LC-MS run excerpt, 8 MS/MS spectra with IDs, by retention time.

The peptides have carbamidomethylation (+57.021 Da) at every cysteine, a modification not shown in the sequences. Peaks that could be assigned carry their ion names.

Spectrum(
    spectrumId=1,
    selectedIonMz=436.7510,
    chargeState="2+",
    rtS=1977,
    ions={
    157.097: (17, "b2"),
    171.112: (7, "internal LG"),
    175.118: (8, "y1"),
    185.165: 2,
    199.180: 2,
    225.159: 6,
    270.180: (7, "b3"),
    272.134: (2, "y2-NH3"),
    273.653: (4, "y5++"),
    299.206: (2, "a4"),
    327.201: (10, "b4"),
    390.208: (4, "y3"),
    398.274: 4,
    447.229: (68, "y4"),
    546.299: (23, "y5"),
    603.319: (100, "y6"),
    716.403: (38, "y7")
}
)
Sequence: GVLGVGTNR
Confidence in the match: very strong, 99%
Calculated monoisotopic mass: 871.4876 Da
Error: -0.1 ppm
Explained intensity: 95%
Stretches of unproven order: G1-V2, T7-N8

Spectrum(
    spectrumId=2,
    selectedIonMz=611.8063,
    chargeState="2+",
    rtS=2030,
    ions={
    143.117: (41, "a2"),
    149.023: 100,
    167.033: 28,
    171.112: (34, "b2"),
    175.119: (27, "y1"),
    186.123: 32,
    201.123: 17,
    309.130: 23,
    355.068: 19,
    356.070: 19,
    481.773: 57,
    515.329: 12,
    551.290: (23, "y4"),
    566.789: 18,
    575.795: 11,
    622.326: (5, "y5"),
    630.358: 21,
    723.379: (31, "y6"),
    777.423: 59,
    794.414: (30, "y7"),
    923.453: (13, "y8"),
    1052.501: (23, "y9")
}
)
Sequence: AVEEATAFQTR
Confidence in the match: very strong, 99%
Calculated monoisotopic mass: 1221.5990 Da
Error: -0.8 ppm
Explained intensity: 35%
Stretches of unproven order: A1-V2, F8-T10

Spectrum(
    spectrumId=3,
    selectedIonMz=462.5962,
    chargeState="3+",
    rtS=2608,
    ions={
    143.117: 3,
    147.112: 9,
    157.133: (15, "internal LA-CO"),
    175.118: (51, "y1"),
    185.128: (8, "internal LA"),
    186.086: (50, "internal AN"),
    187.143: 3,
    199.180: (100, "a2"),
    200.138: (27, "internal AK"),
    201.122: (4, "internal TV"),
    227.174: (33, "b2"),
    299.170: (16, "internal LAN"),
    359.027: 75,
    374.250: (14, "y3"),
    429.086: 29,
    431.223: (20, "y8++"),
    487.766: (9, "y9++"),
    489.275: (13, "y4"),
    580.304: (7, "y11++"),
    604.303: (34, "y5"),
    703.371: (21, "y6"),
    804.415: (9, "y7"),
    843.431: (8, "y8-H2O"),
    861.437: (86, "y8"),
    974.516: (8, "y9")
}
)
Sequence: LLANIGTVDDAKR
Confidence in the match: very strong, 99%
Calculated monoisotopic mass: 1384.7674 Da
Error: -0.5 ppm
Explained intensity: 82%
Stretches of unproven order: A3-N4, A11-K12

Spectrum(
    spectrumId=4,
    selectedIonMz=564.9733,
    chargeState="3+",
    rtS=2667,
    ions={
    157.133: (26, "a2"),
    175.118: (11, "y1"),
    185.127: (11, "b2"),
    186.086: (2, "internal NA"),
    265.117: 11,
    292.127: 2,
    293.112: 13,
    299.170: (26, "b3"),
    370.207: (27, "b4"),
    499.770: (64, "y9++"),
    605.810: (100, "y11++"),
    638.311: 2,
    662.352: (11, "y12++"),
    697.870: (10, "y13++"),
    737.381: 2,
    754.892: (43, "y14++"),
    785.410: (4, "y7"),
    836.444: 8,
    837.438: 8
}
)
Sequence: AINAIPDGRPEAIAER
Confidence in the match: strong, 90%
Calculated monoisotopic mass: 1691.8955 Da
Error: +1.5 ppm
Explained intensity: 88%
Stretches of unproven order: A1-I2, P6-D7, G8-R9, P10-E15

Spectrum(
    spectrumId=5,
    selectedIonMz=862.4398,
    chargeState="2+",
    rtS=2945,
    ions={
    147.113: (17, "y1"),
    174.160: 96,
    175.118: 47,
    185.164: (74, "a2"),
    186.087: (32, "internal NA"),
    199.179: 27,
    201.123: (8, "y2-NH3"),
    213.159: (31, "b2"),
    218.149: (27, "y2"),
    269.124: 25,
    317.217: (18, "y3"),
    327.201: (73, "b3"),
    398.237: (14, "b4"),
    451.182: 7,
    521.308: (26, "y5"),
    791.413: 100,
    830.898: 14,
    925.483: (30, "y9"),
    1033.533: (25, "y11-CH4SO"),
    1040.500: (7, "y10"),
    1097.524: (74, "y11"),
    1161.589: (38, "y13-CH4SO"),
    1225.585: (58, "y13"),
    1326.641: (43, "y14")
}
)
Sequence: LVNATGAGDSM[Oxidation]VAGFVAK
Confidence in the match: very strong, 99%
Calculated monoisotopic mass: 1722.8611 Da
Error: +2.3 ppm
Explained intensity: 65%
Stretches of unproven order: L1-V2, G6-A7, S10-A13, G14-F15

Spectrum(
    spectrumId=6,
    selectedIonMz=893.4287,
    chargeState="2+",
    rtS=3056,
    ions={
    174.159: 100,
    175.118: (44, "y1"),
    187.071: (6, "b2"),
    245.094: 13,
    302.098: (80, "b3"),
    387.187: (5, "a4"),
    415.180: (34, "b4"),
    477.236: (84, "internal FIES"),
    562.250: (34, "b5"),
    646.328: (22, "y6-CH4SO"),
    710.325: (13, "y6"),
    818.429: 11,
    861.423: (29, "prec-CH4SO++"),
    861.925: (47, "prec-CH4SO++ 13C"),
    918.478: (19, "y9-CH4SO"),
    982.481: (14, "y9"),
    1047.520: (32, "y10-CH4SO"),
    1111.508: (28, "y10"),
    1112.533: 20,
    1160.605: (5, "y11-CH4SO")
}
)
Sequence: DADIFIESGKGPM[Oxidation]YAR
Confidence in the match: very strong, 99%
Calculated monoisotopic mass: 1784.8403 Da
Error: +1.4 ppm
Explained intensity: 78%
Stretches of unproven order: D1-A2, S8-K10, G11-A15

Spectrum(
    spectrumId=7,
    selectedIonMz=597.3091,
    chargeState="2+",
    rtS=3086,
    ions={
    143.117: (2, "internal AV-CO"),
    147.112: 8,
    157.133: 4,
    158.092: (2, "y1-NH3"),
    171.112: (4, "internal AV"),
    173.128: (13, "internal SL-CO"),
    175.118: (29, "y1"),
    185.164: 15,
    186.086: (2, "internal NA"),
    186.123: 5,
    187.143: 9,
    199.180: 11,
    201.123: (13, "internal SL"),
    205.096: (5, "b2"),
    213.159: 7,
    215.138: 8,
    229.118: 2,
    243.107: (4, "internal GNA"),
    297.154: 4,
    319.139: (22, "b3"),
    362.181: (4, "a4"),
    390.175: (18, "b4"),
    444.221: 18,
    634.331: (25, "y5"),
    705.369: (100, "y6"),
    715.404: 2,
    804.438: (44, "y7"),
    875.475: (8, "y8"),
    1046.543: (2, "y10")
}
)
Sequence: FGNAVASLCVR
Confidence in the match: very strong, 99%
Calculated monoisotopic mass: 1192.6023 Da
Error: +1.1 ppm
Explained intensity: 76%
Stretches of unproven order: S7-V10

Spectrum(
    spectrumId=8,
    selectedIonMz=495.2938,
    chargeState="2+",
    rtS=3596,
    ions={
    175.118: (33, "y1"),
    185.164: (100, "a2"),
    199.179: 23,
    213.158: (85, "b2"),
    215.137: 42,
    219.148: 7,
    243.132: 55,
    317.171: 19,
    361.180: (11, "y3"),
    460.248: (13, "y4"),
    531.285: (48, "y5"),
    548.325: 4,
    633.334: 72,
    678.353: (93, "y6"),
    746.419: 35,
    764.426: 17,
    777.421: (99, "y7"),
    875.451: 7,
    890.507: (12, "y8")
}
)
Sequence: VLVFAVGER
Confidence in the match: very strong, 99%
Calculated monoisotopic mass: 988.5706 Da
Error: +2.5 ppm
Explained intensity: 64%
Stretches of unproven order: G7-E8

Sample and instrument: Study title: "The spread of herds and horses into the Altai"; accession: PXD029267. Dental calculus demineralised in 0.5 M EDTA, reduced, alkylated, trypsin digested via FASP (Z samples) or SP3 (DA samples), C18 StageTip clean-up; nanoLC C18 HSS T3, data-dependent HCD top-12 on Q Exactive or Q Exactive HF. Conditions of this sample: organism: Homo sapiens; material: dental calculus (ancient). Proteins were subjected to digestion with trypsin. The experiment used Q Exactive HF as its mass spectrometer.